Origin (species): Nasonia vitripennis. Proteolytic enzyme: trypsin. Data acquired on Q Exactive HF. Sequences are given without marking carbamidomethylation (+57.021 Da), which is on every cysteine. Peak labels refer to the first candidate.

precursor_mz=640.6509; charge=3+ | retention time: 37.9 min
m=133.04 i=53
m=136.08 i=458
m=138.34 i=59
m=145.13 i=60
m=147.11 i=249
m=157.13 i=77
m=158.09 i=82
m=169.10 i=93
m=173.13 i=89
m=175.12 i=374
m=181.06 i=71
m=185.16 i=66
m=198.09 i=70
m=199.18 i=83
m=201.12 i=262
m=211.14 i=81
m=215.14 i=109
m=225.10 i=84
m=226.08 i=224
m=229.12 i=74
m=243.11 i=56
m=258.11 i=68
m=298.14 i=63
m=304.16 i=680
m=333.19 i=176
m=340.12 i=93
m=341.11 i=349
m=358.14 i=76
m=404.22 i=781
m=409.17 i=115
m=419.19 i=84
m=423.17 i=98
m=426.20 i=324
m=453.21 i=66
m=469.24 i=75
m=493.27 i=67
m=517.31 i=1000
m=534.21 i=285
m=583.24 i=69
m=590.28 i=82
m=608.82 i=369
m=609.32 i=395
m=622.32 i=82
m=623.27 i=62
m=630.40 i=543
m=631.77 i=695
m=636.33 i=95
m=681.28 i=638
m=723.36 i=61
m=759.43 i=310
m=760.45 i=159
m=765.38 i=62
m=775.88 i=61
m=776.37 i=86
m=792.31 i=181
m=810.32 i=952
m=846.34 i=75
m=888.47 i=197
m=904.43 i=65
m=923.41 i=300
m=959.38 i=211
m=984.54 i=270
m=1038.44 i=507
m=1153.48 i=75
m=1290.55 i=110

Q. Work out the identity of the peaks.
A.
y1 +R 175.12
y3 +SA 333.19
y4 +A 404.22
y5 +I 517.31
y6 +L 630.40
y7 +E 759.43
y8 +E 888.47
b10 1290.55
y1-NH3 158.09

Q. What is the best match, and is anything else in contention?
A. LKEQM[Oxidation]EEQEELIASAR
How sure: very strong
Likely also present: QNDIEFDDER [z=2] - b2 243.11, y2 304.16, b3 358.14, y3 419.19, y4 534.21, y5 681.28, y6 810.32, y7 923.41, y8 1038.44